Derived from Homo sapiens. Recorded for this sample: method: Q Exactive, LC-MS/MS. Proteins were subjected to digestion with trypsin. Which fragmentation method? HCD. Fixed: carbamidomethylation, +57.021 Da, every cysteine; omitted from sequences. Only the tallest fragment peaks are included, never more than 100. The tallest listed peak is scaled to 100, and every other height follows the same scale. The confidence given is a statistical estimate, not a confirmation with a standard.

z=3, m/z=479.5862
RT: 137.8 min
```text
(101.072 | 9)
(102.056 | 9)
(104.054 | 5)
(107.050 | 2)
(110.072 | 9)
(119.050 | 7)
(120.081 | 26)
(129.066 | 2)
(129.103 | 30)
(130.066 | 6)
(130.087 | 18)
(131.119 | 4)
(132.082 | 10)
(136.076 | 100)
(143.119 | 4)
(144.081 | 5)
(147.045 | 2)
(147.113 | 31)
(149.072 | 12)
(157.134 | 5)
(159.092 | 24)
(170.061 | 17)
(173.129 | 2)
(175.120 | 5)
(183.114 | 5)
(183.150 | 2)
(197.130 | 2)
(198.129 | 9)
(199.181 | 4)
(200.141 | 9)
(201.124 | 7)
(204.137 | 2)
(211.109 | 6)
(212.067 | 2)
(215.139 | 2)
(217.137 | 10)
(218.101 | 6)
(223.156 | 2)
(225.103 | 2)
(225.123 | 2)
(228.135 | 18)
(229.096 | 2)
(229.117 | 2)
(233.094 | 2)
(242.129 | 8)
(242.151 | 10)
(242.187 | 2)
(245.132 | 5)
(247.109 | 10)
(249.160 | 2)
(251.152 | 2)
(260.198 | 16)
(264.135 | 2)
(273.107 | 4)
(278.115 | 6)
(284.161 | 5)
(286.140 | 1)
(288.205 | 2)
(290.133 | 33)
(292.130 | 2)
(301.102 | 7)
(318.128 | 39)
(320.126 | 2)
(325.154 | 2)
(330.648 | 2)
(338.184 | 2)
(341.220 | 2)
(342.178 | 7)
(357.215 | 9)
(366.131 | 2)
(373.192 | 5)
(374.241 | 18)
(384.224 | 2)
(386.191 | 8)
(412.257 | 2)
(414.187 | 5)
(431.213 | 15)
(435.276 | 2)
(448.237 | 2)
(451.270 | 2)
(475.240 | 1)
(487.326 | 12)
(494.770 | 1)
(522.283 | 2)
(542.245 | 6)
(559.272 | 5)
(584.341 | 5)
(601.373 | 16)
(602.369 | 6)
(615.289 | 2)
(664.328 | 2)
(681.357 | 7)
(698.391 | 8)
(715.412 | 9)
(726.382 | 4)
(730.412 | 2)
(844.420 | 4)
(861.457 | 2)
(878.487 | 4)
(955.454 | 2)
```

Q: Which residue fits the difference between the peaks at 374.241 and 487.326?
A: Peak-to-peak difference 113.085; matches leucine or isoleucine (L/I), residue mass 113.084.

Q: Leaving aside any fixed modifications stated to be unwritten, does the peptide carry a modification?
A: No.

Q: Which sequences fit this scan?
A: WMIQYNNLNLK (confidence 99%)

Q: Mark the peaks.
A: y1 (147.11); y2 (260.20); y3 (374.24); y4 (487.33); y5 (601.37); y6 (715.41); b2 (318.13); b3 (431.21); b4 (559.27); y1-H2O (129.10); y1-NH3 (130.09); y2-H2O (242.19); y3-NH3 (357.22); y5-NH3 (584.34); y6-NH3 (698.39); y7-NH3 (861.46); b4-NH3 (542.25); a2 (290.13); internal NL-CO (200.14); internal MI-CO (217.14); internal NL (228.14); internal NN (229.10); internal IQ (242.15); internal MI (245.13); internal QY-CO (264.14); internal YN (278.12); internal QY (292.13); internal LNL (341.22); internal NNL (342.18); internal MIQ (373.19); Imm-Q (101.07); Imm-M (104.05); Imm-Y (136.08); Imm-W (159.09)

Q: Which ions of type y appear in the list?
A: y1, y2, y3, y4, y5 and y6.